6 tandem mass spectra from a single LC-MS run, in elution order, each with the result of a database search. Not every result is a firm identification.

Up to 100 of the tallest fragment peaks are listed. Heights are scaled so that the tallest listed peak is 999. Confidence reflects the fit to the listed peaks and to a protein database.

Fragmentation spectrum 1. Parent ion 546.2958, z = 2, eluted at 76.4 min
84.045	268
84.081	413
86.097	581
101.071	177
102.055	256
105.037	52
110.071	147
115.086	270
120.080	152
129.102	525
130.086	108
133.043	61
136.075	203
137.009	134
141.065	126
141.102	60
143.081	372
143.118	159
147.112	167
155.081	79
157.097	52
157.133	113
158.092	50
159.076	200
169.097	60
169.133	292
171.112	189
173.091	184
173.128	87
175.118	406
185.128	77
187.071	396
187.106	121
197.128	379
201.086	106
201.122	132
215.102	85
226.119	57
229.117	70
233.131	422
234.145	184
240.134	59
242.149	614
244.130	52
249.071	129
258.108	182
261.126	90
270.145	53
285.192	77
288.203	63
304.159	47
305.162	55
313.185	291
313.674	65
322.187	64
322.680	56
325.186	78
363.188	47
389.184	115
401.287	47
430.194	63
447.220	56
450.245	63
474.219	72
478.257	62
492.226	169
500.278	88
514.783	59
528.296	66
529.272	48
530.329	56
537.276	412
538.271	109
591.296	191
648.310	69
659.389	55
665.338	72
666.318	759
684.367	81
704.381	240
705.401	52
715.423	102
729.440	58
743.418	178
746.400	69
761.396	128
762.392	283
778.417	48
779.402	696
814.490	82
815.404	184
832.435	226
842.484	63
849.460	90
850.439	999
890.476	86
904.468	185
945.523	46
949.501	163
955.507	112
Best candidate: AAVAIQ[Deamidated]SQFR
Estimated confidence: secure
Modified residues: deamidation on Q6; Backbone bonds with an ion: 8 of 9; Precursor neutral mass: 1090.577 Da; Residues whose order the peaks leave open: none
Explained peaks: 175.118 (y(1)), 322.187 (y(2)), 450.245 (y(3)), 537.276 (y(4)), 666.318 (y(5)), 779.402 (y(6)), 850.439 (y(7)), 949.501 (y(8)), 143.081 (b(2)), 242.149 (b(3)), 313.185 (b(4)), 158.092 (y(1)-NH3), 305.162 (y(2)-NH3), 648.310 (y(5)-H2O), 761.396 (y(6)-H2O), 832.435 (y(7)-H2O), 115.086 (a(2)), 285.192 (a(4)), 84.045 (Q-NH3 immonium), 86.097 (L/I immonium), 101.071 (Q immonium), 120.080 (F immonium)

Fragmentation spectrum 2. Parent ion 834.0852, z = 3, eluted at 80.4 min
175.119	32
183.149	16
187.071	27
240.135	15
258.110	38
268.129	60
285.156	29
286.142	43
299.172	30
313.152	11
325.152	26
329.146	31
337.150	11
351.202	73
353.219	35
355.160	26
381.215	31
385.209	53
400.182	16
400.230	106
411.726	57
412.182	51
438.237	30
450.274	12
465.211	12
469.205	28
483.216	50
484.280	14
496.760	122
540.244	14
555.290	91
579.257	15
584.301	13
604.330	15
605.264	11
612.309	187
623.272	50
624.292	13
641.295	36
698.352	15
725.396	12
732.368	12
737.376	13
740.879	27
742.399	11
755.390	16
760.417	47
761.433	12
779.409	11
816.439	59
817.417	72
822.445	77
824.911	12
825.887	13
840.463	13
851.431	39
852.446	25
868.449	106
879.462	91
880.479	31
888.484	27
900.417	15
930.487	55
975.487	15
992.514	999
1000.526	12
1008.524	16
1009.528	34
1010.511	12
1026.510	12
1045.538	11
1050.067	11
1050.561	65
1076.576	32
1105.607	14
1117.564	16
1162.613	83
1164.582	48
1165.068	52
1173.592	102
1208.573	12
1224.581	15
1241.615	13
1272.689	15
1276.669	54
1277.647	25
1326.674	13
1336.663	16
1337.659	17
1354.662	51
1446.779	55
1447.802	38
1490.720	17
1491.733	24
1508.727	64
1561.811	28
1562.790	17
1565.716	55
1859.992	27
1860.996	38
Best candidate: GPP[Oxidation]GSAGTP[Oxidation]GKDGLNGLP[Oxidation]GPIGP[Oxidation]P[Oxidation]GPR
Estimated confidence: outside chance
Competing matches: GPP[Oxidation]GSAGTP[Oxidation]GKDGLNGLP[Oxidation]GPIGPP[Oxidation]GP[Oxidation]R [outside chance]
The peaks do not settle the modification site.
Precursor neutral mass: 2499.234 Da
Explained peaks under the best match: 175.119 (y(1)), 555.290 (y(5)), 612.309 (y(6)), 725.396 (y(7)), 822.445 (y(8)), 411.726 (y(8)²⁺), 879.462 (y(9)), 992.514 (y(10)), 496.760 (y(10)²⁺), 1105.607 (y(11)), 1162.613 (y(12)), 1276.669 (y(13)), 1446.779 (y(15)), 1561.811 (y(16)), 1859.992 (y(19)), 930.487 (y(19)²⁺), 1009.528 (y(21)²⁺), 1173.592 (y(25)²⁺), 268.129 (b(3)), 325.152 (b(4)), 412.182 (b(5)), 483.216 (b(6)), 540.244 (b(7)), 641.295 (b(8)), 1224.581 (b(14)), 1508.727 (b(17)), 975.487 (y(10)-NH3), 1000.526 (y(21)-H2O²⁺), 1164.582 (y(25)-H2O²⁺), 1165.068 (y(25)-NH3²⁺), 465.211 (b(6)-H2O), 623.272 (b(8)-H2O), 1490.720 (b(17)-H2O), 1491.733 (b(17)-NH3), 240.135 (a(3)), 258.110 (internal-P[Oxidation]GS), 285.156 (internal-GLN), 286.142 (internal-DGL), 299.172 (internal-P[Oxidation]GK), 329.146 (internal-P[Oxidation]GSA), 355.160 (internal-PP[Oxidation]GS), 381.215 (internal-LP[Oxidation]GP), 400.182 (internal-DGLN), 438.237 (internal-P[Oxidation]GPIG), 584.301 (internal-P[Oxidation]GKDGL), 1860.996 (y(19) 13C)

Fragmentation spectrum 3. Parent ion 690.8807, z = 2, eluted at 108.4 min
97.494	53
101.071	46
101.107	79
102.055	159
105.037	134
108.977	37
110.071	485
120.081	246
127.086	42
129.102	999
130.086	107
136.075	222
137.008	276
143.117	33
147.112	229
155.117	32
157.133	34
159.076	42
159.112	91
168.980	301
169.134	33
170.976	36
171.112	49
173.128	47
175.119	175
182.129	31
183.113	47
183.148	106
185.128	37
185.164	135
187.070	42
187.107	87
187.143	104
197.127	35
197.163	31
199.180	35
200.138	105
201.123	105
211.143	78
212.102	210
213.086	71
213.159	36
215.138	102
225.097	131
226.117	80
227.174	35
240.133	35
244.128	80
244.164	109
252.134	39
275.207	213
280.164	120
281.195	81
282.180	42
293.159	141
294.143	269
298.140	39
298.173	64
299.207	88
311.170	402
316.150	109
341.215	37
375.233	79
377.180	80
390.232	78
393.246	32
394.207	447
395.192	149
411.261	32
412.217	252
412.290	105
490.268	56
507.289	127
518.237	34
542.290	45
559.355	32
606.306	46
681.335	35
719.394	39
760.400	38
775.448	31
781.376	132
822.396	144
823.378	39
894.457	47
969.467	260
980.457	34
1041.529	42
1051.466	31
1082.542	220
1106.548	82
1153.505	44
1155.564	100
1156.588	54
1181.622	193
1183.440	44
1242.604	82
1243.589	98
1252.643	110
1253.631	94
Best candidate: KAVLFCLSEDKK
Estimated confidence: secure
Modified residues: none; Backbone bonds with an ion: 10 of 11; Precursor neutral mass: 1379.747 Da; Residues whose order the peaks leave open: S8-E9
Explained peaks: 147.112 (y(1)), 275.207 (y(2)), 390.232 (y(3)), 606.306 (y(5)), 719.394 (y(6)), 822.396 (y(7)), 969.467 (y(8)), 1082.542 (y(9)), 1181.622 (y(10)), 1252.643 (y(11)), 200.138 (b(2)), 299.207 (b(3)), 412.290 (b(4)), 559.355 (b(5)), 775.448 (b(7)), 1106.548 (b(10)), 129.102 (y(1)-H2O), 130.086 (y(1)-NH3), 182.129 (b(2)-H2O), 183.113 (b(2)-NH3), 281.195 (b(3)-H2O), 282.180 (b(3)-NH3), 101.107 (a(1)), 102.055 (E immonium), 120.081 (F immonium)

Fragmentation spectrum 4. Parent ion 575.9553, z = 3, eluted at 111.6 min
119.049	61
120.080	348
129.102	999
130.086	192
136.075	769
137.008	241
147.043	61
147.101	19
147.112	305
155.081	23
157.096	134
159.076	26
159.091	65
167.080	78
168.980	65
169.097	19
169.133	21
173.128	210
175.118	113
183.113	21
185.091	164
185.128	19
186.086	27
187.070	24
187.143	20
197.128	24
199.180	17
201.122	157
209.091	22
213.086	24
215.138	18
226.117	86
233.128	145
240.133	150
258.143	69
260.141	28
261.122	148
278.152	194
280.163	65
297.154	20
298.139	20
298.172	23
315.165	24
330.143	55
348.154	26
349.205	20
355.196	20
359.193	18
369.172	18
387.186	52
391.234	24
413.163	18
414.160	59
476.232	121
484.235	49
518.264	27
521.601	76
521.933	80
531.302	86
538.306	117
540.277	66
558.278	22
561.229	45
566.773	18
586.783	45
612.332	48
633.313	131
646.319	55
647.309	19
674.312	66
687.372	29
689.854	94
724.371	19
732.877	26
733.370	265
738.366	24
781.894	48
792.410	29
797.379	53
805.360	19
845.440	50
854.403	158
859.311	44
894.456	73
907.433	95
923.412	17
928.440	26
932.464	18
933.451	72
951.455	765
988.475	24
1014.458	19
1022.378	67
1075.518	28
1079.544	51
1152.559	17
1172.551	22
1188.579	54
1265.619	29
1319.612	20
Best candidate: YPSLGQ[Deamidated]KPGGSDFLMK
Estimated confidence: secure
Modified residues: deamidation on Q6; Backbone bonds with an ion: 13 of 15; Precursor neutral mass: 1724.844 Da; Residues whose order the peaks leave open: G10-D12
Explained peaks: 147.112 (y(1)), 278.152 (y(2)), 391.234 (y(3)), 538.306 (y(4)), 797.379 (y(7)), 854.403 (y(8)), 951.455 (y(9)), 476.232 (y(9)²⁺), 1079.544 (y(10)), 540.277 (y(10)²⁺), 1265.619 (y(12)), 633.313 (y(12)²⁺), 689.854 (y(13)²⁺), 733.370 (y(14)²⁺), 781.894 (y(15)²⁺), 521.601 (y(15)³⁺), 261.122 (b(2)), 348.154 (b(3)), 518.264 (b(5)), 647.309 (b(6)), 129.102 (y(1)-H2O), 130.086 (y(1)-NH3), 260.141 (y(2)-H2O), 933.451 (y(9)-H2O), 724.371 (y(14)-H2O²⁺), 330.143 (b(3)-H2O), 233.128 (a(2)), 155.081 (internal-PG), 157.096 (internal-PS-CO), 159.076 (internal-GQ[Deamidated]-CO), 167.080 (internal-PS-H2O), 173.128 (internal-SL-CO), 183.113 (internal-SL-H2O), 185.091 (internal-PS), 187.070 (internal-GQ[Deamidated]), 201.122 (internal-SL), 258.143 (internal-Q[Deamidated]K), 280.163 (internal-PSL-H2O), 298.172 (internal-PSL), 315.165 (internal-GQ[Deamidated]K), 355.196 (internal-Q[Deamidated]KP), 387.186 (internal-SLGQ[Deamidated]), 414.160 (internal-PGGSD), 484.235 (internal-PSLGQ[Deamidated]), 561.229 (internal-PGGSDF), 612.332 (internal-PSLGQ[Deamidated]K), 120.080 (F immonium), 136.075 (Y immonium), 521.933 (y(15)³⁺ 13C)

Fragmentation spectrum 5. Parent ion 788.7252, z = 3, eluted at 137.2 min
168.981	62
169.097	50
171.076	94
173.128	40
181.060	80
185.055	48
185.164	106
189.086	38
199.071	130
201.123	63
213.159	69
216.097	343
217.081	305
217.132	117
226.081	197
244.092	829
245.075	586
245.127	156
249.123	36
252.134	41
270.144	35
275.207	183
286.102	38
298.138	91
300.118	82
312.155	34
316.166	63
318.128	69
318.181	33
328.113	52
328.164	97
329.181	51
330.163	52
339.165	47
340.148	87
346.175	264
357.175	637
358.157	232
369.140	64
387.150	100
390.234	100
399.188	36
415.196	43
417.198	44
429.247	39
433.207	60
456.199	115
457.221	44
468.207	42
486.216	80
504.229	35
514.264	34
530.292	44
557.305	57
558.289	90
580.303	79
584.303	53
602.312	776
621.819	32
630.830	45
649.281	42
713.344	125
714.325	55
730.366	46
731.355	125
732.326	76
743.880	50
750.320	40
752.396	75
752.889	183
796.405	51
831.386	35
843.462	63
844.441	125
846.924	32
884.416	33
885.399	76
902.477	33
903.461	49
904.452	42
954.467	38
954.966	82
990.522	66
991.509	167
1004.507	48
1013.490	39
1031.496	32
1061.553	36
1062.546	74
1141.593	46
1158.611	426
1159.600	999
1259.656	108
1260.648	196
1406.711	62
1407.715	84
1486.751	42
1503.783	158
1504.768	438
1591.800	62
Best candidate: NEIVTDTSPFTPAFLQ[Deamidated]PDDKK
Estimated confidence: secure
Modified residues: deamidation on Q16; Backbone bonds with an ion: 16 of 20; Precursor neutral mass: 2363.154 Da; Residues whose order the peaks leave open: N1-E2, T5-D6, P17-D18
Explained peaks: 275.207 (y(2)), 390.234 (y(3)), 602.312 (y(5)), 731.355 (y(6)), 844.441 (y(7)), 991.509 (y(8)), 1062.546 (y(9)), 1159.600 (y(10)), 580.303 (y(10)²⁺), 1260.648 (y(11)), 630.830 (y(11)²⁺), 1407.715 (y(12)), 1504.768 (y(13)), 752.889 (y(13)²⁺), 1591.800 (y(14)), 796.405 (y(14)²⁺), 846.924 (y(15)²⁺), 954.966 (y(17)²⁺), 1004.507 (y(18)²⁺), 244.092 (b(2)), 357.175 (b(3)), 584.303 (y(5)-H2O), 713.344 (y(6)-H2O), 714.325 (y(6)-NH3), 1141.593 (y(10)-H2O), 621.819 (y(11)-H2O²⁺), 1486.751 (y(13)-H2O), 743.880 (y(13)-H2O²⁺), 226.081 (b(2)-H2O), 339.165 (b(3)-H2O), 340.148 (b(3)-NH3), 216.097 (a(2)), 329.181 (a(3)), 169.097 (internal-PA), 171.076 (internal-TS-H2O), 173.128 (internal-VT-CO), 185.164 (internal-IV-CO), 189.086 (internal-TS), 199.071 (internal-TD-H2O), 201.123 (internal-VT), 213.159 (internal-IV), 217.081 (internal-TD), 217.132 (internal-PF-CO), 245.127 (internal-PF), 249.123 (internal-FT), 252.134 (internal-TPA-H2O), 270.144 (internal-TPA), 300.118 (internal-TDT-H2O), 316.166 (internal-PAF), 318.128 (internal-TDT), 328.113 (internal-PDD), 328.164 (internal-PFT-H2O), 346.175 (internal-PFT), 417.198 (internal-VTDT), 429.247 (internal-PAFL), 433.207 (internal-TSPF), 514.264 (internal-PFTPA), 558.289 (internal-PAFLQ[Deamidated])

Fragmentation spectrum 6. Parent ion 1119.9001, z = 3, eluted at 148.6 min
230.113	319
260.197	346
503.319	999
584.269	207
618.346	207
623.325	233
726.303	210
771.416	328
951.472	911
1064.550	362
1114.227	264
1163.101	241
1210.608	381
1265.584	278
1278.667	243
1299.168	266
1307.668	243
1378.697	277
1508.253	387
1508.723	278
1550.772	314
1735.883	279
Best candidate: QTIGNSC[Carbamidomethyl]GTIGLIHAVANNQDKLGFEDGSVLK with an M+1 precursor
Estimated confidence: outside chance
Competing matches: QTIGN[Deamidated]SC[Carbamidomethyl]GTIGLIHAVANNQDKLGFEDGSVLK [outside chance]; QTIGNSC[Carbamidomethyl]GTIGLIHAVANNQ[Deamidated]DKLGFEDGSVLK [outside chance]; QTIGNSC[Carbamidomethyl]GTIGLIHAVANN[Deamidated]QDKLGFEDGSVLK [outside chance]
Precursor neutral mass: 3356.678 Da (M+1 peak)
Explained peaks under the best match: 260.197 (y(2)), 503.319 (y(5)), 618.346 (y(6)), 951.472 (y(9)), 1064.550 (y(10)), 1307.668 (y(12)), 1163.101 (y(22)²⁺), 1378.697 (y(26)²⁺), 230.113 (b(2)), 584.269 (b(6)-NH3)

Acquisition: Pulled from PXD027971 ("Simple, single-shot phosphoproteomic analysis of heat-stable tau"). The study's record names Macaca mulatta and Rattus norvegicus. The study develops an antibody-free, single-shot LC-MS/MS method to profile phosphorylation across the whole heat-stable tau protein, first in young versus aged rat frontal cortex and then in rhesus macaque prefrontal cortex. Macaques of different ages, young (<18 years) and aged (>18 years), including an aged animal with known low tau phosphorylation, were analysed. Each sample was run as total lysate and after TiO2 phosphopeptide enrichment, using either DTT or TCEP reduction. Sample conditions: material: dorsolateral prefrontal cortex; time: 15.5 years of age; age group: young; extract: heat-stable fraction, total lysate (unenriched). Enzymatic digestion was performed using trypsin. The instrument in this experiment was Q Exactive.